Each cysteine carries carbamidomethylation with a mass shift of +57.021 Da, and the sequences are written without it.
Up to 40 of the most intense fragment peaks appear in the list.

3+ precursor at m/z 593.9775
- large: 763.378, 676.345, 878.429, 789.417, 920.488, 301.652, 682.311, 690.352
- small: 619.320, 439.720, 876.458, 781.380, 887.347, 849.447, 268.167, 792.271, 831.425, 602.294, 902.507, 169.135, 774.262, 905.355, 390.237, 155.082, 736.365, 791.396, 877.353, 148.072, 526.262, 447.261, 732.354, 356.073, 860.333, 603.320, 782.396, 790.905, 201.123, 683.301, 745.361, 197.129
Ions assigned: 878.429 (y8) | 789.417 (b7) | 682.311 (y6) | 690.352 (b6) | 439.720 (y8(2+)) | 781.380 (y7) | 268.167 (internal PVA) | 902.507 (b8)
Best match: KFVADEVIPVAGEYDK
Confidence in the match: fairly confident
Matched intensity: 25%
Cleavages seen: 5 of 15
Source protein: Medium-chain specific acyl-CoA dehydrogenase, mitochondrial (acdh-7, Q22781)
Position in protein: 41-56
Taxon: Caenorhabditis elegans
Observed mass: 1778.911 Da
Order not fixed by the main ion series: K1-E6, A11-K16

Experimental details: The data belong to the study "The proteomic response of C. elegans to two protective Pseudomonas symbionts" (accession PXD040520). Sample source (organism): Caenorhabditis elegans. Sample conditions: material: whole body; genotype: wild type; treatment: Escherichia coli OP50 (control); time: 12 h post L4 (young adult); medium: peptone-free medium plates. enzyme=trypsin. Instrument and fragmentation method: Orbitrap Fusion Lumos, HCD.